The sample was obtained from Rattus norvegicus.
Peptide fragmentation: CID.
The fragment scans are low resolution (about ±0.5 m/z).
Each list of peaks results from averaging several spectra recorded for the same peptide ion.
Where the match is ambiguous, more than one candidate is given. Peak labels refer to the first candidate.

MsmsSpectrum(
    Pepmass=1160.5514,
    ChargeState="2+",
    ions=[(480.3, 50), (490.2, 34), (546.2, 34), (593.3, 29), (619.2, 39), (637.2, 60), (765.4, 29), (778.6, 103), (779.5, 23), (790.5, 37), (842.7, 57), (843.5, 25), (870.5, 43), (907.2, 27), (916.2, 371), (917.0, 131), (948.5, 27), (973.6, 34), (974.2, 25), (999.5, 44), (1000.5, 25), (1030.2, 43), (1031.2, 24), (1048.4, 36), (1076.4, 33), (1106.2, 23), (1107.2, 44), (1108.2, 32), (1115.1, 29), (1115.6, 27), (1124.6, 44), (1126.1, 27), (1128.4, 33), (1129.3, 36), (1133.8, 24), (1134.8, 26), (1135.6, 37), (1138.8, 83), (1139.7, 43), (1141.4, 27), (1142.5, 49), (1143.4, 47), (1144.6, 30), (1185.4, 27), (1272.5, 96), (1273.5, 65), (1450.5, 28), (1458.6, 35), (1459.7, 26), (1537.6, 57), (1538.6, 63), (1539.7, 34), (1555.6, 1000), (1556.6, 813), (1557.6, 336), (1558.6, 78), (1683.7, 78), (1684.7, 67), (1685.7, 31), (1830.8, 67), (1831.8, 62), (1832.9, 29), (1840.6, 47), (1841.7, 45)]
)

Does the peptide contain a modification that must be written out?
Yes, the peptide carries carbamidomethylation on C2.

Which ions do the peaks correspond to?
y4+	480.3
y5+ +I	593.3
y7+ +NY	870.5
y8+ +E	999.5
y9+ +E	1128.4
y10+ +G	1185.4
y11+ +S	1272.5
y12+ +W	1458.6
y13+ +P	1555.6
y13++	778.6
y14+ +K	1683.7
y15+ +F	1830.8
y15++	916.2
b4+	490.2
b5+ +F	637.2
b6+ +K	765.4
b8+ +PW	1048.4
b12+	1450.5
b15+ +NYI	1840.6
y13-H2O+	1537.6
y13-NH3+	1538.6
b5-H2O+	619.2
y8+ isotope	1000.5
y11+ isotope	1273.5
y12+ isotope	1459.7
y13-NH3+ isotope	1539.7
y13+ isotope	1556.6
y14+ isotope	1684.7
y15+ isotope	1831.8
b15+ isotope	1841.7

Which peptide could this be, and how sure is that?
TC(+57.02)IDFKPWSGEENYISVFK
Estimated probability: 99%

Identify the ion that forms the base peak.
m/z 1555.6 is due to y13+, that is, the last 13 residues (PWSGEENYISVFK), charge 1+.

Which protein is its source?
Meprin A subunit beta (Mep1b, P28826), residues 103 to 121.

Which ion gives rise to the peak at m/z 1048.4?
m/z 1048.4 is assigned as b8+, that is, the first 8 residues (TCIDFKPW), charge 1+.